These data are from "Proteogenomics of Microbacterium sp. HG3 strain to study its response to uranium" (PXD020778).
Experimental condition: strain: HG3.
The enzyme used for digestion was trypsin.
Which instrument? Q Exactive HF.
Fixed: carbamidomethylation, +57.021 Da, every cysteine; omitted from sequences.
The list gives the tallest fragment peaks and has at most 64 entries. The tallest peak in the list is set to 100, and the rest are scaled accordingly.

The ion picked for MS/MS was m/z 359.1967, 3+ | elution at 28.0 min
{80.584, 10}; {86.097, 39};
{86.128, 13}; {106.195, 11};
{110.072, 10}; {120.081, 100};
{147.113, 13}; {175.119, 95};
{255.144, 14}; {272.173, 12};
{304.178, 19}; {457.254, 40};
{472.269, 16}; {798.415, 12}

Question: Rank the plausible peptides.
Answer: RFPAFANPR (99%)

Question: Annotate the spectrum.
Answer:
| m/z | ion |
|---|---|
| 175.119 | y1 |
| 272.173 | y2 |
| 457.254 | y4 |
| 304.178 | b2 |
| 472.269 | b4 |
| 255.144 | y2-NH3 |
| 120.081 | imm. F |

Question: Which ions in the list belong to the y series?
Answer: y1, y2 and y4.

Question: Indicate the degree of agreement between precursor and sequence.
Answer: -3.7 ppm, based on a calculated m/z of 359.1980.

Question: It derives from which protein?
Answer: DNA ligase (ligA, A0A147EUG8, Microbacterium testaceum), residues 233 to 241 (not unique: other genes encoding it, 2).

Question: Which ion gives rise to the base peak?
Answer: That's imm. F at m/z 120.081, in other words the immonium ion of phenylalanine.